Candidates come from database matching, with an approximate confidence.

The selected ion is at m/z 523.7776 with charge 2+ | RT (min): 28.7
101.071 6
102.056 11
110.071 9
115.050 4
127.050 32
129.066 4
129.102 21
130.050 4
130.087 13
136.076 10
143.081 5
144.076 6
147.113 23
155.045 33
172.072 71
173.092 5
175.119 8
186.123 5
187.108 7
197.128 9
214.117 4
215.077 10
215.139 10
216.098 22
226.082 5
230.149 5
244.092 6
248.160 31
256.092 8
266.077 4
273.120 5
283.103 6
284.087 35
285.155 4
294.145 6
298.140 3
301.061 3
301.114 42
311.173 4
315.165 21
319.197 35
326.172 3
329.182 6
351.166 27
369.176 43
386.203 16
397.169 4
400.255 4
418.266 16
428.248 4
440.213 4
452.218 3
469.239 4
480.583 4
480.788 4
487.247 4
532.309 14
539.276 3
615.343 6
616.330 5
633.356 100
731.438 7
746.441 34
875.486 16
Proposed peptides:
- GNEITNVATK	99%
Modifications: none
Formula: C43H75N13O17
Matched intensity: 74%
Backbone bonds with an ion: 8 of 9
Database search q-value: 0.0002
Precursor neutral mass: 1045.541 Da
Fragment ions: 102.056 [immonium E] | 129.102 [y1-H2O] | 130.087 [y1-NH3] | 144.076 [a2] | 147.113 [y1] | 155.045 [b2-NH3] | 172.072 [b2] | 173.092 [int(AT)] | 186.123 [int(NV-CO)] | 197.128 [int(IT-H2O)] | 214.117 [int(NV)] | 215.139 [int(IT)] | 216.098 [int(TN)] | 226.082 [int(NE-H2O)] | 230.149 [y2-H2O] | 244.092 [int(NE)] | 248.160 [y2] | 273.120 [a3] | 283.103 [b3-H2O] | 284.087 [b3-NH3] | 285.155 [int(NVA)] | 301.114 [b3] | 311.173 [int(ITN-H2O)] | 315.165 [int(TNV)] | 319.197 [y3] | 329.182 [int(ITN)] | 386.203 [int(TNVA)] | 397.169 [b4-NH3] | 400.255 [y4-H2O] | 418.266 [y4] | 428.248 [int(ITNV)] | 532.309 [y5] | 615.343 [y6-H2O] | 616.330 [y6-NH3] | 633.356 [y6] | 746.441 [y7] | 875.486 [y8]

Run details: The sample comes from Drosophila melanogaster. Digestion enzyme: trypsin. Recorded with HCD fragmentation (instrument: Q Exactive).